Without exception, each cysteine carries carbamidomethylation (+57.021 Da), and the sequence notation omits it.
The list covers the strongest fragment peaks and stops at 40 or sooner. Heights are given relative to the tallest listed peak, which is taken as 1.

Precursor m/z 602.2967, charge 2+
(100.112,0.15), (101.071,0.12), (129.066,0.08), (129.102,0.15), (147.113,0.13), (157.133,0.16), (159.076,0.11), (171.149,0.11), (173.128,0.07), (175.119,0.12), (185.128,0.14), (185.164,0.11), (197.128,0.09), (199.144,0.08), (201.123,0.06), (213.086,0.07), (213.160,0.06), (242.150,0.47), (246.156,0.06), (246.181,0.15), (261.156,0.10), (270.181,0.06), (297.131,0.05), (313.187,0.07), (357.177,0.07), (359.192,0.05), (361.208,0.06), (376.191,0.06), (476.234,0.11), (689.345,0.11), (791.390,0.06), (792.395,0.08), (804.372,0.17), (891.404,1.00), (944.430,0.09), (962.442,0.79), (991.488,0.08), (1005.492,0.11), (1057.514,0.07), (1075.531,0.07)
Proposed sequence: GALASDNVDDVK
Confidence in the match: almost certain, 99%
Molecular formula: C49H82N14O21
Calculated monoisotopic mass: 1202.5779 Da
Cleavages seen: 9 of 11
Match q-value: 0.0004
Observed mass: 1202.579 Da
Peak assignments: y(1) +K at 147.113 | y(2) +V at 246.181 | y(3) +D at 361.208 | y(4) +D at 476.234 | y(6) +NV at 689.345 | y(7) +D at 804.372 | y(8) +S at 891.404 | y(9) +A at 962.442 | y(10) +L at 1075.531 | b(2) +GA at 129.066 | b(3) +L at 242.150 | b(4) +A at 313.187 | y(1)-18 at 129.102 | y(9)-18 at 944.430 | y(10)-18 at 1057.514 | a(2) at 101.071 | internal-AL-28 at 157.133 | internal-AS at 159.076 | internal-AL at 185.128

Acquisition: Organism(s): Nicotiana benthamiana. Experimental condition: material: leaf nuclear fractions and isolated Cajal bodies; extract: fluorescence-activated sorted nuclei and particles, crosslink reversed; method: label-free, Orbitrap Exploris 480, top20 HCD; pooled peak list. The protease here was trypsin. These are deconvoluted peaks, so an ion of higher charge, the precursor included, can appear at its 1+ m/z.